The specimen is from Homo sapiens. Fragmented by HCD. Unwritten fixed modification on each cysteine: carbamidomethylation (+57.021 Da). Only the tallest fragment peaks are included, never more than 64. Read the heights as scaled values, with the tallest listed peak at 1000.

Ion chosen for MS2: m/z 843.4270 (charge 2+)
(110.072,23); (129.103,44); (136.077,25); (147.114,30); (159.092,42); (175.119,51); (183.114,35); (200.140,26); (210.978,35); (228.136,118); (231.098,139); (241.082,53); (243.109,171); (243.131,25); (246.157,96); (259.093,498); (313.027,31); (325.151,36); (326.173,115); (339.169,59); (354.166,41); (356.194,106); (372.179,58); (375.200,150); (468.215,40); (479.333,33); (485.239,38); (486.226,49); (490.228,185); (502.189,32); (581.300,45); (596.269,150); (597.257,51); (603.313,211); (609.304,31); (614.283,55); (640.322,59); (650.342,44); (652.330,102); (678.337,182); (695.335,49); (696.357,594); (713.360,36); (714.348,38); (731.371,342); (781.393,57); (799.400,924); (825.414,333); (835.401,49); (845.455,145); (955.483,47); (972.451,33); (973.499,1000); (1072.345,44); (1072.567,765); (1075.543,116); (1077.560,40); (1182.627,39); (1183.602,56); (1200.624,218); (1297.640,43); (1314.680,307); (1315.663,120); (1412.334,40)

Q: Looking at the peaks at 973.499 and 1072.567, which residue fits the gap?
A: A gap of 99.068 fits valine (V), residue mass 99.068.

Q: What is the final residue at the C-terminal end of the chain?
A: The residue is arginine (R).

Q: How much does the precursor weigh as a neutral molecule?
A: The value is 1684.839 Da, the product of (m/z − 1.00728) and 2.

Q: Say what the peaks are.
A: {"y1 +R": 175.119, "y2 +A": 246.157, "y3 +E": 375.200, "y4 +D": 490.228, "y5 +L": 603.313, "y6 +Q": 731.371, "y8 +EL": 973.499, "y9 +V": 1072.567, "y10 +Q": 1200.624, "y11 +N": 1314.680, "b2 +EE": 259.093, "b3 +I": 372.179, "b4 +N": 486.226, "b5 +Q": 614.283, "b8 +VEL": 955.483, "y6-NH3": 714.348, "y10-H2O": 1182.627, "y10-NH3": 1183.602, "y11-NH3": 1297.640, "b2-H2O": 241.082, "b3-H2O": 354.166, "b4-H2O": 468.215, "b5-H2O": 596.269, "b5-NH3": 597.257, "b6-H2O": 695.335, "a2": 231.098, "internal-IN-CO": 200.140, "internal-IN": 228.136, "internal-NQ": 243.109, "internal-INQ": 356.194, "internal-EINQ": 485.239}

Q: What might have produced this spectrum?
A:
- EEINQVELQLDEAR: almost certain

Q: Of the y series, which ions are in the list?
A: y1, y2, y3, y4, y5, y6, y8, y9, y10 and y11.

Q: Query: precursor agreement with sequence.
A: Against the calculated m/z of 843.4207, the error is +7.5 ppm.

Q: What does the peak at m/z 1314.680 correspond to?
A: You are looking at y11 at m/z 1314.680, which corresponds to the last 11 residues (NQVELQLDEAR), charge 1+.

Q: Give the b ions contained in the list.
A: b2, b3, b4, b5 and b8.